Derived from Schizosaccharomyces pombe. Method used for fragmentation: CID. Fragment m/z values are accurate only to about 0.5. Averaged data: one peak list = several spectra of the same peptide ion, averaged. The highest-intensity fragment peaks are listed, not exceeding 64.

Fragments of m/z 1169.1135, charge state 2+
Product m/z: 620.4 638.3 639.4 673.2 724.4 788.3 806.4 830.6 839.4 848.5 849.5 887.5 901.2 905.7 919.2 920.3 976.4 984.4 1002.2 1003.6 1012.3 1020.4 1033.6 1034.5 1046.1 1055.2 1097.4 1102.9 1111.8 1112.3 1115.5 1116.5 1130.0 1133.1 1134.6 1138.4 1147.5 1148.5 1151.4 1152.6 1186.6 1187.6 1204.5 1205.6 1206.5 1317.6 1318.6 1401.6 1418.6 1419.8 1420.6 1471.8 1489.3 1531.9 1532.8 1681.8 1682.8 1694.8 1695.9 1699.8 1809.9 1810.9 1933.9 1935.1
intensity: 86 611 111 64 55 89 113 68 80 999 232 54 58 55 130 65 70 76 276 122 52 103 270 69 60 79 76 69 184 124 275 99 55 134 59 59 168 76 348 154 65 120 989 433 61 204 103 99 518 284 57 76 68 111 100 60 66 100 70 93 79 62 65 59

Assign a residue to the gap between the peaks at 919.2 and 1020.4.
The spacing of 101.2 matches threonine (T), whose residue mass is 101.0.

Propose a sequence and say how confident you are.
  DISLVDYITIGNGQPLPHTAGR	0.99

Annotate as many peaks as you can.
848.5 y8, 1204.5 y12, 638.3 y6, 1418.6 y14, 1205.6 y12 M+1, 1115.5 b10-H2O, 1033.6 y10, 849.5 y8 M+1, 1317.6 y13, 1111.8 y21++, 1147.5 y11, 919.2 b8, 1187.6 y12-NH3, 806.4 b7, 1531.9 y15, 639.4 y6 M+1, 1318.6 y13 M+1, 1020.4 b9, 1532.8 y15 M+1, 1694.8 y16, 1401.6 y14-NH3, 1116.5 b10-H2O M+1, 1699.8 b16, 788.3 b7-H2O, 1809.9 y17, 1055.2 y20++, 1148.5 y11 M+1, 1471.8 b14-H2O, 1695.9 y16 M+1, 976.4 y9, 1034.5 y10 M+1, 920.3 b8 M+1, 1933.9 b18, 1186.6 y12-H2O, 1810.9 y17 M+1, 1046.1 y20-H2O++, 1681.8 b16-H2O, 1935.1 b18 M+1, 901.2 b8-H2O, 905.7 y17++

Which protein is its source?
Small ribosomal subunit protein uS7A (rps5, O14277), residues 33 to 54 (not unique: other genes encoding it, 1).